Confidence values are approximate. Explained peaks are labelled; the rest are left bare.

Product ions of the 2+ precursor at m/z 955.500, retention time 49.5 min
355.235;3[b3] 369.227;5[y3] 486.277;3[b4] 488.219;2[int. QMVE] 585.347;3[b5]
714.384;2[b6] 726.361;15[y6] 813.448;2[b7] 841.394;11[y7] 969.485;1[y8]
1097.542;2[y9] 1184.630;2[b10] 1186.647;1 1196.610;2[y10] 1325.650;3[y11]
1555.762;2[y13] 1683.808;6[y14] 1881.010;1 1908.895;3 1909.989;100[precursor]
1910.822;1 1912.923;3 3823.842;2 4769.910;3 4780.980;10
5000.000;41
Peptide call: IIQMVEVQKDPMEPPR, 99%
Theoretical neutral mass: 1908.9801 Da
Matched intensity: 71%
Precursor neutral mass: 1908.985 Da
Residues the ladder does not order: P11-E13, P14-R16

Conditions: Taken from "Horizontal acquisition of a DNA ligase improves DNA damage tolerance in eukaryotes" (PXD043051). The origin of the sample is Adineta vaga. Recorded for this sample: material: whole animal soluble protein extract. Digestion: trypsin. For these measurements the instrument was timsTOF Pro.